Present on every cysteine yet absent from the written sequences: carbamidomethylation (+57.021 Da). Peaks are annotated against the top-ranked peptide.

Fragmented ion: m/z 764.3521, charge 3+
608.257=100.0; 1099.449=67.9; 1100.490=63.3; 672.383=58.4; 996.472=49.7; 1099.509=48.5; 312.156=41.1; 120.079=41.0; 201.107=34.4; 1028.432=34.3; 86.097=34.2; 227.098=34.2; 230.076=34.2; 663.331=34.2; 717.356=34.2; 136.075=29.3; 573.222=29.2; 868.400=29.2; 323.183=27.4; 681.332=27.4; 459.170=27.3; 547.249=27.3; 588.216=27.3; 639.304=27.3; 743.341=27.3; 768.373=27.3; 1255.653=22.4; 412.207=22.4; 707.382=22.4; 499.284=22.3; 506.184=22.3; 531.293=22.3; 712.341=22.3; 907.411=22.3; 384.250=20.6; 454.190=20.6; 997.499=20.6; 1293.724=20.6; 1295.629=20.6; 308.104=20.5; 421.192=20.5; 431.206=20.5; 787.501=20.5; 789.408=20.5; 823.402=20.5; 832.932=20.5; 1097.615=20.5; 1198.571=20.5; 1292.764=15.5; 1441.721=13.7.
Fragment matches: 608.257: y4, 868.400: y6, 1028.432: y7, 1198.571: y9, 996.472: b11, 639.304: y10-H2O^2+, 230.076: int DGG, 312.156: int PVD, 86.097: immonium L/I, 120.079: immonium F
Likeliest peptide: VAGPVDGGDLDPVACFLSWCR
ID confidence: probable, 90%
Runners-up: nothing close
Modified residues: only the fixed ones
Elemental formula: C100H151N27O31S2
Monoisotopic mass: 2290.0511 Da
Bond coverage: 5 of 20
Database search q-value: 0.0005
Species: Homo sapiens
Neutral mass: 2290.034 Da
Order taken from the database: V1-D11, V13-A14, F16-L17, S18-R21

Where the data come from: The specimen is from Homo sapiens. The sample: strain: 414C2 induced pluripotent stem cell line; material: cells. Proteins were proteolysed with trypsin. Recorded on TripleTOF 5600.